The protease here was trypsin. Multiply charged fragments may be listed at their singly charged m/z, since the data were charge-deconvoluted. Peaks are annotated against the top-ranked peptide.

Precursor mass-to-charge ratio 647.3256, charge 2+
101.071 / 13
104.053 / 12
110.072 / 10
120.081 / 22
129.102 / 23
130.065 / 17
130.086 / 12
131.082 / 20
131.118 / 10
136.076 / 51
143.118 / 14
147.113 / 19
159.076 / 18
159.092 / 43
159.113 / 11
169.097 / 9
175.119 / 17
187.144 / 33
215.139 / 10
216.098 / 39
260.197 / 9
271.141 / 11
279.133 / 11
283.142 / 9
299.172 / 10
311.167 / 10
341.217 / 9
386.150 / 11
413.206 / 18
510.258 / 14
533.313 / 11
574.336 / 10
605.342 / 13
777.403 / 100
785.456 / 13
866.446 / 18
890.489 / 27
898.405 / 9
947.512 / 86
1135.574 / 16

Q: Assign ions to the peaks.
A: 175.119 is y1 +R, 777.403 is y7, 890.489 is y8 +L, 947.512 is y9 +G, 1135.574 is y11 +GM, 159.076 is b2 +SA, 216.098 is b3 +G, 386.150 is b5-H2O, 131.082 is a2, 104.053 is imm. M, 120.081 is imm. F

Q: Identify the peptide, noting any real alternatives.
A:
* SAGMGLMPGGIFR (prob. 0.99)

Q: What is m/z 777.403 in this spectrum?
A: m/z 777.403 is identified as y7, representing the last 7 residues (MPGGIFR), charge 1+.